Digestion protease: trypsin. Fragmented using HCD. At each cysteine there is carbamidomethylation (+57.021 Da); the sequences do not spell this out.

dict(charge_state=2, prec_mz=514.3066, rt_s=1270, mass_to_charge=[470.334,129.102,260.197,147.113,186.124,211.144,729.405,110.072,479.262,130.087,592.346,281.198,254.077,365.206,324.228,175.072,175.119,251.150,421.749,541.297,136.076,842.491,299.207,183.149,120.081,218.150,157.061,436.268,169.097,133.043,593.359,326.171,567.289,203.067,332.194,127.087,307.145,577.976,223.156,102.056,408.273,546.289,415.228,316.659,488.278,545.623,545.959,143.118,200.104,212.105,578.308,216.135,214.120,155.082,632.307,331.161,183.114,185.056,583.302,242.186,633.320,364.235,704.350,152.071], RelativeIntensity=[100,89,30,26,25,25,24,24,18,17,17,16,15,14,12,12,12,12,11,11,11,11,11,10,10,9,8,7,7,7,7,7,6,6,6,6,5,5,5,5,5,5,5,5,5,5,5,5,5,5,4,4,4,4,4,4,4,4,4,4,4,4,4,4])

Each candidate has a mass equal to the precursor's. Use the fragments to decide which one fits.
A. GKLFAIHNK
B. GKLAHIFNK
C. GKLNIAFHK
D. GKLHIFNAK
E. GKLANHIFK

D = GKLHIFNAK. Matched b and y fragment ions: 7 for A, 7 for B, 7 for C, 12 for D and 7 for E.

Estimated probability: 0.99
Fragment assignments:
ion	m/z
y1	147.113
y2	218.150
y3	332.194
y4	479.262
y5	592.346
y6	729.405
y6^2	365.206
y7	842.491
y7^2	421.749
b2	186.124
b3	299.207
b4	436.268
y1-H2O	129.102
y1-NH3	130.087
b2-NH3	169.097
b3-H2O	281.198
a4	408.273
int LHI	364.235
immonium H	110.072
immonium F	120.081